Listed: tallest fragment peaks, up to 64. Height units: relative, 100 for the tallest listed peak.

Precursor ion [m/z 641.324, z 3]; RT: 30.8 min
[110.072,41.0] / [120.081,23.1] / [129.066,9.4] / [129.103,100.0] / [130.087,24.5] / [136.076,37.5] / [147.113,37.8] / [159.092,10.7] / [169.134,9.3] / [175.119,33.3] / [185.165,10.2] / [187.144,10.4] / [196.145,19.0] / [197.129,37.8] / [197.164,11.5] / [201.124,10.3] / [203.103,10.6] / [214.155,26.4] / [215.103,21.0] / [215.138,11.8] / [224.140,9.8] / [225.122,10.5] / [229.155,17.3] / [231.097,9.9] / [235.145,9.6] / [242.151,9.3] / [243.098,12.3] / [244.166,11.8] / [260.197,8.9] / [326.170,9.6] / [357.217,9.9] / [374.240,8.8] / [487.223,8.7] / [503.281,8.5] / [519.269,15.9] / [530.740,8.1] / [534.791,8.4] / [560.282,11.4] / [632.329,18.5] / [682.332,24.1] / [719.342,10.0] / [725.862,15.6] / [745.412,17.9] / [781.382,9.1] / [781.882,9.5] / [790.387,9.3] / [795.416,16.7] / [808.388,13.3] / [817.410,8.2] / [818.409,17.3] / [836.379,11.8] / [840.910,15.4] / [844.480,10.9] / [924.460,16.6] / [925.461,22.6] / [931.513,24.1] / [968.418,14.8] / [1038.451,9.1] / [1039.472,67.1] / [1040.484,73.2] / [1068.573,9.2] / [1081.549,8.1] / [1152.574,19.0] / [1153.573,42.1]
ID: QLTEED(-18.01)GVHSVIEENIK
Probability: 65%
Runners-up: QLTEE(-18.01)DGVHSVIEENIK, probability 20%
Positional isomers that this scan does not fully resolve.
Source protein: Acetyl-CoA carboxylase 1 (ACACA, Q13085)
Residues: 2277-2293
Taxon: Homo sapiens
Measured neutral mass: 1920.950 Da
Matched peaks (best match): 110.07 imm. H, 129.10 y1-H2O+, 130.09 y1-NH3+, 147.11 y1+, 214.16 a2+, 224.14 b2-H2O+, 225.12 b2-NH3+, 242.15 b2+, 260.20 y2+, 326.17 b3-NH3+, 357.22 y3-NH3+, 374.24 y3+, 487.22 b9-H2O++, 503.28 y4+, 530.74 b10-H2O++, 534.79 y9++, 632.33 y5+, 725.86 y13++, 745.41 y6+, 781.38 y14-H2O++, 781.88 y14-H2O++ iso1, 790.39 y14++, 836.38 b8-H2O+, 840.91 y15++, 844.48 y7+, 931.51 y8+, 1068.57 y9+

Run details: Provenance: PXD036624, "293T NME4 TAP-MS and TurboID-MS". The sample was obtained from Homo sapiens. Recorded for this sample: strain: HEK293T; material: cells; treatment: bait: NME4. Digested with trypsin. Mass spectrometer: Q Exactive HF. Fragmentation method: HCD.